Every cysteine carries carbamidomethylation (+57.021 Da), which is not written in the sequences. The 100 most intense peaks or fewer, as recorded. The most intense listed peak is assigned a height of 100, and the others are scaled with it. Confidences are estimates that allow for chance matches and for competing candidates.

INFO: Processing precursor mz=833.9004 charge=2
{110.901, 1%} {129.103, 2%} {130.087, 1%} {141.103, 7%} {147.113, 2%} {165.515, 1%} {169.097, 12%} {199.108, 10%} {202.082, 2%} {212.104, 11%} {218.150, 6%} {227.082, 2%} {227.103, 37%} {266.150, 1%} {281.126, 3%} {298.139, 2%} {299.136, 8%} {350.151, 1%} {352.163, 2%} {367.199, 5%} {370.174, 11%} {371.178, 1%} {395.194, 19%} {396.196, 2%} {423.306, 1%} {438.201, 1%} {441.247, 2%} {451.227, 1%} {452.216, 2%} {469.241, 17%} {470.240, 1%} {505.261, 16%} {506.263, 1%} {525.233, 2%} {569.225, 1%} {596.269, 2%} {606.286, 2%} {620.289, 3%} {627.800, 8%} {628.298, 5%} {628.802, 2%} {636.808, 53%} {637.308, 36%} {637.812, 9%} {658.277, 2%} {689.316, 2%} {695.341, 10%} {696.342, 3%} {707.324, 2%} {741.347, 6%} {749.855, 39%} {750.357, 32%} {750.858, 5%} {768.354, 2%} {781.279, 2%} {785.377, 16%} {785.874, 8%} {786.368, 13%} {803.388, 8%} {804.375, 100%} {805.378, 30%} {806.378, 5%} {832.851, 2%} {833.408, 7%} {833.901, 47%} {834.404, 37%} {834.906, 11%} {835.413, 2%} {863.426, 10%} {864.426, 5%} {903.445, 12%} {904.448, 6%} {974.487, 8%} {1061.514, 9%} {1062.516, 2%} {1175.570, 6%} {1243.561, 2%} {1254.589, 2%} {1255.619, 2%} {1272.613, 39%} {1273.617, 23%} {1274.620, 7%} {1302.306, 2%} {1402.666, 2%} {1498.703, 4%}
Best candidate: PAPEPNSAVPSDGTEAK (confidence 99%)
PTMs: none
Chemical formula: C70H111N19O28
Monoisotopic mass: 1665.7846 Da
Cleavages seen: 14 of 16
From protein: B-cell CLL/lymphoma 7 protein family member A (BCL7A, Q4VC05)
Organism: Homo sapiens
Neutral mass: 1665.786 Da
Order not fixed by the main ion series: G13-E15
Ions assigned:
129.10 y1-H2O
130.09 y1-NH3
141.10 a2
147.11 y1
169.10 b2
199.11 PE-CO internal
202.08 NS internal
212.10 PN internal
218.15 y2
227.10 PE internal
266.15 b3
281.13 PNS-H2O internal
298.14 APE internal
299.14 PNS internal
367.20 a4
370.17 PNSA internal
371.18 PNSA internal isotope
395.19 b4
396.20 b4 isotope
438.20 PEPN internal
469.24 PNSAV internal
470.24 PNSAV internal isotope
505.26 y5
506.26 y5 isotope
525.23 PEPNS internal
596.27 PEPNSA internal
606.29 b6
620.29 y6
627.80 y13-H2O 2+
628.30 y13-H2O 2+ isotope
628.80 y13-H2O 2+ 2nd isotope
636.81 y13 2+
637.31 y13 2+ isotope
637.81 y13 2+ 2nd isotope
689.32 y7-H2O
707.32 y7
741.35 y15-NH3 2+
749.86 y15 2+
750.36 y15 2+ isotope
750.86 y15 2+ 2nd isotope
785.38 y16 2+
785.87 y16 2+ isotope
786.37 y8-H2O
804.38 y8
805.38 y8 isotope
806.38 y8 2nd isotope
833.90 p 2+
834.40 p 2+ isotope
834.91 p 2+ 2nd isotope
835.41 p 2+ 3rd isotope
863.43 b9
864.43 b9 isotope
903.45 y9
904.45 y9 isotope
974.49 y10
1061.51 y11
1062.52 y11 isotope
1175.57 y12
1254.59 y13-H2O
1272.61 y13
1273.62 y13 isotope
1274.62 y13 2nd isotope
1498.70 y15

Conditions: The sample is from Homo sapiens. Fragmentation used: HCD.